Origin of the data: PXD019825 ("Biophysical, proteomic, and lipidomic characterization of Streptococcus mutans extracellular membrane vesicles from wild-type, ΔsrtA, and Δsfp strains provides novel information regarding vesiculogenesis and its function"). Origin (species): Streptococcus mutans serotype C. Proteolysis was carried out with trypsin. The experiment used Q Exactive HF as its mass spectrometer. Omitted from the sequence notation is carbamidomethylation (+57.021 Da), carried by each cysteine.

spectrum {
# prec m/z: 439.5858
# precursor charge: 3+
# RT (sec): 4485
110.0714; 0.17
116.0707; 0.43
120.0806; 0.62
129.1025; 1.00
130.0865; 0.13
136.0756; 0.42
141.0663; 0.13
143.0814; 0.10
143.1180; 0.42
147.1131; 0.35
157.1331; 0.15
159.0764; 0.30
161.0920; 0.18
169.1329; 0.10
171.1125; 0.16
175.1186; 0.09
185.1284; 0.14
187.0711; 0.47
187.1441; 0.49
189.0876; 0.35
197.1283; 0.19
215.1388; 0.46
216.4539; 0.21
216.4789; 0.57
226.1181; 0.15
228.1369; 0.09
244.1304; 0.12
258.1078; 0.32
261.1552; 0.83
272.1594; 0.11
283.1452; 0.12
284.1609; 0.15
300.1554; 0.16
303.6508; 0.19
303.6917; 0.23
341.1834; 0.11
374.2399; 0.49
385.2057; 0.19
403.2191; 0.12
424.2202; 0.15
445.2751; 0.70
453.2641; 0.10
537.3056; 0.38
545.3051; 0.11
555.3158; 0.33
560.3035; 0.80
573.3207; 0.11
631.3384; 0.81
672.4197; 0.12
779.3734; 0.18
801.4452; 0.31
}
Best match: STITIGLADALNK (confidence 0.99)
Molecular formula: C57H101N15O20 | Calculated mass: 1315.7347 Da | Precursor mass error: +0.6 ppm | Measured neutral mass: 1315.736 Da | Order taken from the database: S1-T2, I3-T4
Peaks accounted for: [(129.10, "y1-H2O+"), (261.16, "y2+"), (631.34, "y6+"), (560.30, "y5+"), (445.28, "y4+"), (374.24, "y3+"), (189.09, "b2+"), (147.11, "y1+"), (555.32, "b6-H2O+"), (258.11, "int. ADA"), (801.45, "y8+"), (385.21, "b4-H2O+"), (161.09, "a2+"), (300.16, "int. LAD"), (284.16, "b3-H2O+"), (130.09, "y1-NH3+"), (403.22, "b4+"), (244.13, "y2-NH3+"), (573.32, "b6+"), (272.16, "int. TIG")]